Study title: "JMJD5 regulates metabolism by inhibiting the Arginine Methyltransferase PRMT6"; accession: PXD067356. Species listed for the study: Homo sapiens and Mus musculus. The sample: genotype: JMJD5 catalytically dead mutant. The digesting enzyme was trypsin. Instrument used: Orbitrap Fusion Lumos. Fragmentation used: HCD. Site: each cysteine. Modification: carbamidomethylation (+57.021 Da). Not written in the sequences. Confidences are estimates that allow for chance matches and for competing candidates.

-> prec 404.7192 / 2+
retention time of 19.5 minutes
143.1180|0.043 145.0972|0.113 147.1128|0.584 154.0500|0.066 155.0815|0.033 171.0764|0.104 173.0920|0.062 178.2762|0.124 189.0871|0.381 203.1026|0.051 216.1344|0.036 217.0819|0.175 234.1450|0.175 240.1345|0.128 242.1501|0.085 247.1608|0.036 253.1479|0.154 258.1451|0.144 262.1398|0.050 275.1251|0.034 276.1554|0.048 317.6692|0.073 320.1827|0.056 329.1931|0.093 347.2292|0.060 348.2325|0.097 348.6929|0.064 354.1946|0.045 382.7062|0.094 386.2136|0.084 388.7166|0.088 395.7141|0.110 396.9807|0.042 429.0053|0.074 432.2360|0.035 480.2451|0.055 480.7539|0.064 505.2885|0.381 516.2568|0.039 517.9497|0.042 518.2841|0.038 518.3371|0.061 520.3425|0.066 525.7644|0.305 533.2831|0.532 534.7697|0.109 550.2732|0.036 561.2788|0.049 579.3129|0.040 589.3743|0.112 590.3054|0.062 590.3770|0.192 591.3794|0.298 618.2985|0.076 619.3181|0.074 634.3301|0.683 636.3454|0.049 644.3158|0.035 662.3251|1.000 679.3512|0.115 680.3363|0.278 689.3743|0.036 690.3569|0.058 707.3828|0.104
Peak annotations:
147.1128 y1+ +K
276.1554 y2+ +E
480.2451 y4+ +GF
636.3454 y5+ +R
707.3828 y6+ +A
354.1946 y6++
173.0920 b2+ +TA
329.1931 b3+ +R
386.2136 b4+ +G
533.2831 b5+ +F
662.3251 b6+ +E
258.1451 y2-H2O+
619.3181 y5-NH3+
689.3743 y6-H2O+
690.3569 y6-NH3+
155.0815 b2-H2O+
516.2568 b5-NH3+
644.3158 b6-H2O+
145.0972 a2+
505.2885 a5+
634.3301 a6+
395.7141 prec-H2O++
432.2360 int(ARGF)
Assignment: TARGFEK
Match probability: 99%
Chemical formula: C35H57N11O11
Precursor mass error: -0.1 ppm
Explained intensity: 51%
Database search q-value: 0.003
Protein: Tubulin monoglutamylase TTLL4 (TTLL4, Q14679)
Location: 344-350
Observed mass: 807.424 Da
Stretches of unproven order: none